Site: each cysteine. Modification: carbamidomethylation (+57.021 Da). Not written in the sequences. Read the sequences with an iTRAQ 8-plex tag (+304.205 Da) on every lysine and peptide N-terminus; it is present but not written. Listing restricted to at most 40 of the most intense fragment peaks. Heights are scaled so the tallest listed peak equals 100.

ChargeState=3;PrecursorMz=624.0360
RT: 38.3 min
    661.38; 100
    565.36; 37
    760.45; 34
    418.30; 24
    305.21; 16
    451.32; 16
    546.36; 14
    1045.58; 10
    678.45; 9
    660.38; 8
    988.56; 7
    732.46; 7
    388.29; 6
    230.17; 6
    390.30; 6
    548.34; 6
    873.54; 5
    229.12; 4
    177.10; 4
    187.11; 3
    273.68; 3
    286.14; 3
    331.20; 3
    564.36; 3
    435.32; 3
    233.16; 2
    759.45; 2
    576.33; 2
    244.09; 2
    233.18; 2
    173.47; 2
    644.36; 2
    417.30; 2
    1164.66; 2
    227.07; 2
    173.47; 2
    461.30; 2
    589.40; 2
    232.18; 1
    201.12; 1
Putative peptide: LQDVLDGFINK
Reliability: 0.99
Modifications: only the fixed ones
Formula: C71[13C]14H140N20[15N]2O24
Theoretical neutral mass: 1869.0821 Da
Precursor error: +2.2 ppm
Share of listed intensity explained: 83%
Backbone bonds with an ion: 10 of 10
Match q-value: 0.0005
Residues the ladder does not order: none
Labelled peaks:
451.32  y1
565.36  y2
678.45  y3
418.30  b1
546.36  b2
661.38  b3
760.45  b4
873.54  b5
988.56  b6
1045.58  b7
548.34  y2-NH3
644.36  b3-NH3
390.30  a1
732.46  a4
201.12  int. LD-CO
229.12  int. LD
244.09  int. QD
286.14  int. LDG
305.21  tag ion

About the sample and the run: Sample source (organism): Saccharomyces cerevisiae. The proteins were cleaved with trypsin. The fragments were produced by HCD.